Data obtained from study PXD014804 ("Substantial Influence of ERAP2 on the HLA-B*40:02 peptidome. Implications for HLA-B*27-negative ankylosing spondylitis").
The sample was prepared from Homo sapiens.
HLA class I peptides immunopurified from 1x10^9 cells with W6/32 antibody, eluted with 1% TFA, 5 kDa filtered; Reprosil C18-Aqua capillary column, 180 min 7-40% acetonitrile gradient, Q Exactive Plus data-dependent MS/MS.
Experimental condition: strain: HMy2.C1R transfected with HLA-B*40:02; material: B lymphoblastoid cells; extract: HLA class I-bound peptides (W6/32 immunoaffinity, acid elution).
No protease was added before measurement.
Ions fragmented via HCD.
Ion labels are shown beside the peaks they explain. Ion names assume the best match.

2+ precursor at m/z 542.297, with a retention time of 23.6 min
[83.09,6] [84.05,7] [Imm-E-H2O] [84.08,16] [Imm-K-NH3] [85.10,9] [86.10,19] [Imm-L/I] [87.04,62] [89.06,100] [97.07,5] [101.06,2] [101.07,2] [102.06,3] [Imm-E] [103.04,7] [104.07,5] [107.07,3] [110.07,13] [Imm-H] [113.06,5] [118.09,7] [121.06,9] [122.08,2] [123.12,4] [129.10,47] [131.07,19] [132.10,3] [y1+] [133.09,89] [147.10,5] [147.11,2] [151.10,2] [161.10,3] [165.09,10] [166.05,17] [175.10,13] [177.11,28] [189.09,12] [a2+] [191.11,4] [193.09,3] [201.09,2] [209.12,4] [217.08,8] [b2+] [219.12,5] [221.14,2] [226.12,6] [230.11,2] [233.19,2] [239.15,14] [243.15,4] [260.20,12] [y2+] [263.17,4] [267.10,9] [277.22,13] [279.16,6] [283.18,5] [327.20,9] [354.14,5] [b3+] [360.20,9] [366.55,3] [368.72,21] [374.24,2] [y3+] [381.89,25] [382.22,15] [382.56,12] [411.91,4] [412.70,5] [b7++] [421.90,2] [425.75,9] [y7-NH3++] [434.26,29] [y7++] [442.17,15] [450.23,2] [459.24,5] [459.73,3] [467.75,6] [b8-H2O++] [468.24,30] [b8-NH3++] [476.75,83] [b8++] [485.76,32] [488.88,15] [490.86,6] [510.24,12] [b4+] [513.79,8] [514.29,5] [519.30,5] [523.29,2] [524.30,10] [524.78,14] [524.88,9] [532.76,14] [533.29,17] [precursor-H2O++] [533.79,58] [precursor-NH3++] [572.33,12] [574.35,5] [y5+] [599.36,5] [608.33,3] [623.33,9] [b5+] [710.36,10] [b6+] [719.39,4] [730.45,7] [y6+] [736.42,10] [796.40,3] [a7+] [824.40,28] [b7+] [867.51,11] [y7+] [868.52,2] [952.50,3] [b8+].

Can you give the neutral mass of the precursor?
Applying (m/z − 1.00728) × 2 yields 1082.579 Da.

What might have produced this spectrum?
SEHRLSNKL, near certain